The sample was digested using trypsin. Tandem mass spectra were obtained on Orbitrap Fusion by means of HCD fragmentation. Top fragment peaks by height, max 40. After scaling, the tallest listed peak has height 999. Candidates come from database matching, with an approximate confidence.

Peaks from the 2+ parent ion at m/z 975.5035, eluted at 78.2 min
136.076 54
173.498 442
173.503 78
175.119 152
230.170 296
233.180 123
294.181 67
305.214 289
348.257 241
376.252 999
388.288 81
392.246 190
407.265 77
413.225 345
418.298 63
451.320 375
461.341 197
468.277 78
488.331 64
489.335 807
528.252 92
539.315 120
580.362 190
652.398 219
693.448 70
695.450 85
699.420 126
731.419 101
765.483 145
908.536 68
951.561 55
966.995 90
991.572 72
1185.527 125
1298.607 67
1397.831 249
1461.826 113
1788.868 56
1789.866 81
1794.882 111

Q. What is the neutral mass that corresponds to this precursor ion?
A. From (m/z − 1.00728) × 2 we get 1948.992 Da.

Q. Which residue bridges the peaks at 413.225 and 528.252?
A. For a gap of 115.027, the match is aspartate (D), with residue mass 115.027.

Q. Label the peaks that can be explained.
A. 175.119 [y1]; 305.214 [intact tag]; 392.246 [b1]; 413.225 [y3]; 528.252 [y4]; 539.315 [b2]; 652.398 [b3]; 765.483 [b4]; 951.561 [b5]; 966.995 [precursor-NH3 2+]; 1185.527 [y9]; 1298.607 [y10]

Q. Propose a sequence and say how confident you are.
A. [TMTpro]-SFLIWVNEEDHTR (99%)